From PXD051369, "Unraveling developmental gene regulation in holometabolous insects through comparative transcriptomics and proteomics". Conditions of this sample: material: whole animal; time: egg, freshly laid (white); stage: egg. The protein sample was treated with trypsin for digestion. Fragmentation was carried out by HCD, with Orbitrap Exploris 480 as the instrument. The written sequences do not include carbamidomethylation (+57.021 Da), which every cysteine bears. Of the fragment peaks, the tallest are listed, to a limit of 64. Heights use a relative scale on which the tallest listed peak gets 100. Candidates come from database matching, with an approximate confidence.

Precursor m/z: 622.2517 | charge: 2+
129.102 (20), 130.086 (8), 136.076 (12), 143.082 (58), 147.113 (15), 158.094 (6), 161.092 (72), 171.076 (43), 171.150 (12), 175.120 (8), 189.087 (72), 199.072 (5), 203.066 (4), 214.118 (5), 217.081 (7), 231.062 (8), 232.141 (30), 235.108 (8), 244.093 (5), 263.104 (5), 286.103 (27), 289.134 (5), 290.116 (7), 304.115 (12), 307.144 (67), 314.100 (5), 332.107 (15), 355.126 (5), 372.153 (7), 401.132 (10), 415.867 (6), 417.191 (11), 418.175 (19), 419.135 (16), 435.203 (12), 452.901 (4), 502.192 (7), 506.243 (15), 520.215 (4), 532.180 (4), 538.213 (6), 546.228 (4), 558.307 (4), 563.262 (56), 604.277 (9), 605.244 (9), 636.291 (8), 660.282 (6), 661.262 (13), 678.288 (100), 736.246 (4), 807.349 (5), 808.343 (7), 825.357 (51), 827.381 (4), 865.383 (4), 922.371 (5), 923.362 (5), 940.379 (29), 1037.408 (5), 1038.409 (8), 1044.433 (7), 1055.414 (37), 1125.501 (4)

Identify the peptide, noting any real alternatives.
STDDFN[+0.9840]GAQCK (99%)

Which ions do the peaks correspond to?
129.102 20 y1-H2O
130.086 8 y1-NH3
136.076 12 ?
143.082 58 ?
147.113 15 y1
158.094 6 ?
161.092 72 a2
171.076 43 b2-H2O
171.150 12 ?
175.120 8 ?
189.087 72 b2
199.072 5 internal-TD-H2O
203.066 4 internal-DD-CO
214.118 5 ?
217.081 7 internal-TD
231.062 8 internal-DD
232.141 30 ?
235.108 8 internal-DF-CO
244.093 5 internal-N[+0.9840]GA
263.104 5 internal-DF
286.103 27 b3-H2O
289.134 5 y2-H2O
290.116 7 y2-NH3
304.115 12 b3
307.144 67 y2
314.100 5 internal-TDD-H2O
332.107 15 internal-TDD
355.126 5 ?
372.153 7 internal-N[+0.9840]GAQ
401.132 10 b4-H2O
415.867 6 ?
417.191 11 y3-H2O
418.175 19 y3-NH3
419.135 16 ?
435.203 12 y3
452.901 4 ?
502.192 7 ?
506.243 15 y4
520.215 4 ?
532.180 4 ?
538.213 6 ?
546.228 4 ?
558.307 4 ?
563.262 56 y5
604.277 9 ?
605.244 9 ?
636.291 8 ?
660.282 6 ?
661.262 13 y6-NH3
678.288 100 y6
736.246 4 ?
807.349 5 ?
808.343 7 ?
825.357 51 y7
827.381 4 ?
865.383 4 ?
922.371 5 y8-H2O
923.362 5 y8-NH3
940.379 29 y8
1037.408 5 y9-H2O
1038.409 8 ?
1044.433 7 ?
1055.414 37 y9
1125.501 4 ?

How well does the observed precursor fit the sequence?
Expected m/z 622.2484; deviation +5.3 ppm.

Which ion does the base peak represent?
The annotation at m/z 678.288 is y6, which stands for the last 6 residues (NGAQCK), charge 1+.

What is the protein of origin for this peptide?
AAA+ ATPase domain-containing protein (A0A8R2AK78), residues 407 to 417.

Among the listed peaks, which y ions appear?
y1, y2, y3, y4, y5, y6, y7, y8 and y9.